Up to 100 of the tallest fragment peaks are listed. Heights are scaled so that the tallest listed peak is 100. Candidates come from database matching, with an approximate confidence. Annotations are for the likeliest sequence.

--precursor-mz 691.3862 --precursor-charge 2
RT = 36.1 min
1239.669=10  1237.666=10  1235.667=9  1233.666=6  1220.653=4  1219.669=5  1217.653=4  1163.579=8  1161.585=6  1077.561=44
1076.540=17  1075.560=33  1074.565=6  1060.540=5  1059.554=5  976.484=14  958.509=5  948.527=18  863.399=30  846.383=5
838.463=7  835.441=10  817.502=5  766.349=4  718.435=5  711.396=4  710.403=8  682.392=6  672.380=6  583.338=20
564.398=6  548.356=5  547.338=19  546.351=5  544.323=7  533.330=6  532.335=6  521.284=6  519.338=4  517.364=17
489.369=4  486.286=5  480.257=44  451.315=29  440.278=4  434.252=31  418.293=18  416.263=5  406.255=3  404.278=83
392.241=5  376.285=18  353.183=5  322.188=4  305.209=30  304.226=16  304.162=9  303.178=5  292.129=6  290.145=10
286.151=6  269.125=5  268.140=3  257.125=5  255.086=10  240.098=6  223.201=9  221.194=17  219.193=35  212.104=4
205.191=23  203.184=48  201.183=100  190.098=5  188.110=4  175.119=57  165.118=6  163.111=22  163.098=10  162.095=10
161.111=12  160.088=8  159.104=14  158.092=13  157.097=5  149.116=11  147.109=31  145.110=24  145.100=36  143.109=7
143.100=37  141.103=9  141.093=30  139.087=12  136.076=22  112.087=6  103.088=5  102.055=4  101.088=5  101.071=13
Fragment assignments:
| m/z | ion |
|---|---|
| 175.119 | y1 |
| 303.178 | y2 |
| 416.263 | y3 |
| 544.323 | y4 |
| 672.380 | y5 |
| 835.441 | y6 |
| 948.527 | y7 |
| 434.252 | b1 |
| 547.338 | b2 |
| 710.403 | b3 |
| 838.463 | b4 |
| 158.092 | y1-NH3 |
| 286.151 | y2-NH3 |
| 682.392 | p-H2O++ |
| 101.071 | imm(Q) |
| 102.055 | imm(E) |
| 112.087 | imm(R-NH3) |
| 136.076 | imm(Y) |
Best candidate: [iTRAQ8plex]-ELYQQLQR 0.99
Modifications: an iTRAQ 8-plex tag on the N-terminus
Formula: C54[13C]7H100N17[15N]O18
Theoretical neutral mass: 1380.7668 Da
Precursor mass error: -6.5 ppm
Bond coverage: 7 of 7
Neutral mass: 1380.758 Da

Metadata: Organism of origin: Homo sapiens. Sample conditions: material: uterosacral ligament connective tissue. The peptides result from digestion with trypsin. Instrument | Q Exactive.